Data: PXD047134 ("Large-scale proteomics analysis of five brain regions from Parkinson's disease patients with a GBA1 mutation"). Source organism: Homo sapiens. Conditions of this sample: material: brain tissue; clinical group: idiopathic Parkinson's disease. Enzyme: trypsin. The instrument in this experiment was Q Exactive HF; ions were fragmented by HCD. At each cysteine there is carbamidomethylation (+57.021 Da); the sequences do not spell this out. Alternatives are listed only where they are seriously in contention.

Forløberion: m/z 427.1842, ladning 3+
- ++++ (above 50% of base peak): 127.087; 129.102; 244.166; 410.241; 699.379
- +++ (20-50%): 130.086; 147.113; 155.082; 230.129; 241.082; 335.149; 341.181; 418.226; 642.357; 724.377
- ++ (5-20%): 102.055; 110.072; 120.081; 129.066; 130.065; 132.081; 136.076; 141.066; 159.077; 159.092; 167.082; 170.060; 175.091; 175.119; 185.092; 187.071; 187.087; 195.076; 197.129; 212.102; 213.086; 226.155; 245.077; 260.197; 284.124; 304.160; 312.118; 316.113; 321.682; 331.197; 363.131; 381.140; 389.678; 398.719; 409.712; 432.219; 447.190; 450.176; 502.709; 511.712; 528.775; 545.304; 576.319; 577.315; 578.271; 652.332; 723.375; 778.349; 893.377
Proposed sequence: AWEDAEKDCR (probable)
Modifications: only the fixed ones
Formula: C52H78N16O20S
Theoretical neutral mass: 1278.5299 Da
Mass error: +0.7 ppm
Intensity explained: 15%
Bond coverage: 7 of 9
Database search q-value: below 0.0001
Protein: Neurocan core protein (NCAN, O14594)
Protein positions: 1108-1117
Protein's organism: Homo sapiens
Neutral mass: 1278.531 Da
Order not fixed by the main ion series: A1-W2, A5-E6
Assignments: 175.119 = y1, 335.149 = y2, 450.176 = y3, 578.271 = y4, 778.349 = y6, 389.678 = y6²⁺, 893.377 = y7, 447.190 = y7²⁺, 511.712 = y8²⁺, 502.709 = y8-H2O²⁺, 230.129 = a2, 102.055 = immonium E, 159.092 = immonium W